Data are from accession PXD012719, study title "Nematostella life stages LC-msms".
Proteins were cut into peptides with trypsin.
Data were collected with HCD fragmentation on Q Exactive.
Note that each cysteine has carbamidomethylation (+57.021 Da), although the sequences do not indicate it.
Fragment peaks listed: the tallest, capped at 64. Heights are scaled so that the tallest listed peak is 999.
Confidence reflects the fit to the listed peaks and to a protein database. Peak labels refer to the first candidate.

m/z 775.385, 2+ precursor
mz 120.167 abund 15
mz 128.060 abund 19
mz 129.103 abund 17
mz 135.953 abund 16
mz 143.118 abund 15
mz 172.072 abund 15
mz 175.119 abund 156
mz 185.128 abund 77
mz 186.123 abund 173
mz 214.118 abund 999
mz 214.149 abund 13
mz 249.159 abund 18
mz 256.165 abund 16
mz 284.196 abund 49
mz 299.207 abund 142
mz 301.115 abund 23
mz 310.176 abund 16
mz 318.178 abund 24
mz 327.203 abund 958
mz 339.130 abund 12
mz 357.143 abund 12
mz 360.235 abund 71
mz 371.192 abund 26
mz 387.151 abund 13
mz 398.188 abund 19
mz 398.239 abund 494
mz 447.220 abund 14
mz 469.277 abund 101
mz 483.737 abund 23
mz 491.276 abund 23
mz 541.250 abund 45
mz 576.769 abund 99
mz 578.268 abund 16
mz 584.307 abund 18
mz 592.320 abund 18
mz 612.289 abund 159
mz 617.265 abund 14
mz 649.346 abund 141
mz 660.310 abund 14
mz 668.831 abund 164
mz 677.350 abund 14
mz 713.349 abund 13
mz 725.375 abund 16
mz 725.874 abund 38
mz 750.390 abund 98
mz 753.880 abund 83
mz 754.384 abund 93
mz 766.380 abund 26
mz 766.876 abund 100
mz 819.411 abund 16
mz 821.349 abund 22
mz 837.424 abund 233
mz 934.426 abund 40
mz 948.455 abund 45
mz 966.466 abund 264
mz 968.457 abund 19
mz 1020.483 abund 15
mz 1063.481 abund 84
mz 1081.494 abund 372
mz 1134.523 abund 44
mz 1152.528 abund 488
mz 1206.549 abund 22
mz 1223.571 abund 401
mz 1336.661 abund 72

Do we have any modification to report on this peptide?
Affirmative: carbamylation on the N-terminus.

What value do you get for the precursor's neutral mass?
1548.755 Da. Working: subtract the proton mass 1.00728 from the m/z, then multiply by 2.

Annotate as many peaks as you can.
mz,ion
175.119,y1
185.128,int(LA)
186.123,a2
214.118,b2
256.165,int(LAA)
299.207,a3
327.203,b3
360.235,y3
371.192,int(LAAD)
387.151,int(AADE)
398.239,b4
469.277,b5
483.737,y9++
491.276,y4
541.250,y10++
576.769,y11++
584.307,b6
592.320,y5
612.289,y12++
649.346,y6
660.310,y13-NH3++
668.831,y13++
713.349,b7
725.375,y14++
750.390,y7
766.380,p-H2O++
766.876,p-NH3++
819.411,y8-H2O
837.424,y8
948.455,y9-H2O
966.466,y9
1063.481,y10-H2O
1081.494,y10
1134.523,y11-H2O
1152.528,y11
1206.549,y12-NH3
1223.571,y12
1336.661,y13

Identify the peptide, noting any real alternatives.
- [+43.0058]-GILAADESTGTMGKR	0.90

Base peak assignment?
The annotation at m/z 214.118 is b2, which stands for the first 2 residues (GI), charge 1+.